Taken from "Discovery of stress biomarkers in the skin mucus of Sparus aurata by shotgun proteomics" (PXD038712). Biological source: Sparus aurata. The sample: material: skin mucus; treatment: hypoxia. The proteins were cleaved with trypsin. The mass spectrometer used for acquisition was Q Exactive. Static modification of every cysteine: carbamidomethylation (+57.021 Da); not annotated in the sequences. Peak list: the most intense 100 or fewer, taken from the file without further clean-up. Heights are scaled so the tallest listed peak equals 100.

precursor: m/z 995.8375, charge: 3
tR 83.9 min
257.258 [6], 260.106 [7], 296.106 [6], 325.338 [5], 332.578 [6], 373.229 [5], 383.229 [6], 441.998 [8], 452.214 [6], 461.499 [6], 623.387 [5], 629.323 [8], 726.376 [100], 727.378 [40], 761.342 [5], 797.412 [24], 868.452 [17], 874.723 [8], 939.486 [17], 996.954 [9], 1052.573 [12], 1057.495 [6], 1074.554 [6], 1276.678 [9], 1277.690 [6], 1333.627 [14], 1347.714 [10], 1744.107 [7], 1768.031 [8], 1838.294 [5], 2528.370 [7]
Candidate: MQQPAVHVQGQEPLTASMLAAAPPQEQK (prob. 90%)
Mods: none | Elemental formula: C128H209N37O41S2 | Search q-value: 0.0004 | Order not fixed by the main ion series: M1-Q2, Q3-E12, P13-M18, P24-K28
Interpreted peaks:
629.323  y5
726.376  y6
797.412  y7
868.452  y8
939.486  y9
1052.573  y10
260.106  b2
1333.627  b12
383.229  int. PLTA
452.214  int. PPQE
727.378  y6 13C